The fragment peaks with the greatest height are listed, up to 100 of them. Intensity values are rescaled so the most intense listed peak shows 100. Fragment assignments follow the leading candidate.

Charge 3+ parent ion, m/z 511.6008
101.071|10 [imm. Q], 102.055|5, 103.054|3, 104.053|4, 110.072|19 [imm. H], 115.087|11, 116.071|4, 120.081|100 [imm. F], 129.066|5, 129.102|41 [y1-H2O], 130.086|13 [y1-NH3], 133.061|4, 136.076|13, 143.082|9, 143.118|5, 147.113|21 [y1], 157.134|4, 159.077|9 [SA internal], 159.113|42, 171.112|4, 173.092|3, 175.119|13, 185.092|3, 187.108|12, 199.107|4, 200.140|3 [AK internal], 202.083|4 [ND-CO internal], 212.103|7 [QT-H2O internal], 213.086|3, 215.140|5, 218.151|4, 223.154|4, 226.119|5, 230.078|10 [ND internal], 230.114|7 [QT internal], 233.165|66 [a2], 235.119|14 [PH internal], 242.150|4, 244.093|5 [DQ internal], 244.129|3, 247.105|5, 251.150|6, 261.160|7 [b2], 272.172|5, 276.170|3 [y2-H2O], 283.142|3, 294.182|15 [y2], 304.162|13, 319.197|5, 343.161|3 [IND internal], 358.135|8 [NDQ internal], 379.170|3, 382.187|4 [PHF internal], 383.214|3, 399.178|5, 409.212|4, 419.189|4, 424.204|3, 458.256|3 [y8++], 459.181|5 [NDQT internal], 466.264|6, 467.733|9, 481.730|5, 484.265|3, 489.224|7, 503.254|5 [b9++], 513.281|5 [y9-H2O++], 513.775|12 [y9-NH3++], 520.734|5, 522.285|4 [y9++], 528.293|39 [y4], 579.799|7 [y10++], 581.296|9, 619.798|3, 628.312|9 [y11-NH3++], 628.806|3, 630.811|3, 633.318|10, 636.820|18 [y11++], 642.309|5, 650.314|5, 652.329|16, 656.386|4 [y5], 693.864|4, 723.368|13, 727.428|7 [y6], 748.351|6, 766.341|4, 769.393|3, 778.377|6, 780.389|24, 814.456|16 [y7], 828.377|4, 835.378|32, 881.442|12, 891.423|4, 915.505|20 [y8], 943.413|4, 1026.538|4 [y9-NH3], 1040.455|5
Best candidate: FINDQTSAKPHFK
Certainty: 99%
Other candidates: n/a
Modified residues: none
Chemical formula: C70H105N19O20
Mass error: +1.5 ppm
Bonds covered: 10 of 12
Order not shown by the fragments: F1-I2, P10-H11
Another precursor seems to contribute: AATGAADFTAK [z=2] - b2 143.082, y2 218.151, b3 244.129, y3 319.197, y4 466.264, y5 581.296, y6 652.329, y7 723.368, y8 780.389, y9 881.442

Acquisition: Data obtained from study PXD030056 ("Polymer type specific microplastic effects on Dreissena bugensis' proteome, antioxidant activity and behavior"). Sample organism: Dreissena rostriformis bugensis. Conditions of this sample: material: digestive gland. Cleavage enzyme: trypsin. Mass spectrometer used: Q Exactive HF-X.